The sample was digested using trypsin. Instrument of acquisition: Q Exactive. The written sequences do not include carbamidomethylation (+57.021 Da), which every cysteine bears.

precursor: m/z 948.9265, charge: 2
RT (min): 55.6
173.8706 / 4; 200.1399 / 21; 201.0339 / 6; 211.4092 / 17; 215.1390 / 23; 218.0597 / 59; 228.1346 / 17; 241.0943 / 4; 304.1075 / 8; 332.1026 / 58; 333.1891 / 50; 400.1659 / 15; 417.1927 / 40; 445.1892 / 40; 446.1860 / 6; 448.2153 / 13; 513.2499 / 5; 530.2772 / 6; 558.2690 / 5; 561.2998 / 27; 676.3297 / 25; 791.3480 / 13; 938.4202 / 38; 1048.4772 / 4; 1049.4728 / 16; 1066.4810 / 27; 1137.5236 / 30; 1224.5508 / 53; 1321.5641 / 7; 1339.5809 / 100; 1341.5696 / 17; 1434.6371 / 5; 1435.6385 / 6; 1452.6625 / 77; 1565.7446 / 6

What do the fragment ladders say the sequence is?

The uncharged mass of the precursor at m/z 948.9265 (2+) is 1895.838 Da.

y series read C-terminus first; origin at water plus a proton (19.018):
y? 333.1891: +314.1713 = a gap consistent with K + W
y? 448.2153: +115.0262 = D
y? 561.2998: +113.0845 = L/I
y? 676.3297: +115.0299 = D
y? 791.3480: +115.0183 = D
y? 938.4202: +147.0722 = F
y? 1066.4810: +128.0608 = Q
y? 1137.5236: +71.0426 = A
y? 1224.5508: +87.0272 = S
y? 1339.5809: +115.0301 = D
y? 1452.6625: +113.0816 = L/I
y? 1565.7446: +113.0821 = L/I
Difference between MH+ and the last y ion: 331.10 = residues left unassigned

b ladder (N-terminus first), start = proton (1.007):
b2 218.0597: +217.0524 = a gap consistent with C(+57.02) + G
b3 332.1026: +114.0429 = N
b4 445.1892: +113.0866 = L/I
b5 558.2690: +113.0798 = L/I

These singly charged ions give only part of the sequence: {217.0524}NLLDSAQFDDLD{314.1713}. L = Leu or Ile.

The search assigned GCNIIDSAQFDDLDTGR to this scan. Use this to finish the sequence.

217.0524: GC[+57.0215], 217.052 by calculation
314.1713: TGR, 314.170 by calculation
Whole peptide: calculated 1895.832 Da, measured 1895.838.

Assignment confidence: confident
Fragment assignments: internal NI-CO 200.14 | b2+ 218.06 | internal NI 228.13 | a3+ 304.11 | b3+ 332.10 | y3+ 333.19 | a4+ 417.19 | b4+ 445.19 | y4+ 448.22 | a5+ 530.28 | b5+ 558.27 | y5+ 561.30 | y6+ 676.33 | y7+ 791.35 | y8+ 938.42 | y9-H2O+ 1048.48 | y9+ 1066.48 | y10+ 1137.52 | y11+ 1224.55 | y12-H2O+ 1321.56 | y12+ 1339.58 | y13-NH3+ 1435.64 | y13+ 1452.66 | y14+ 1565.74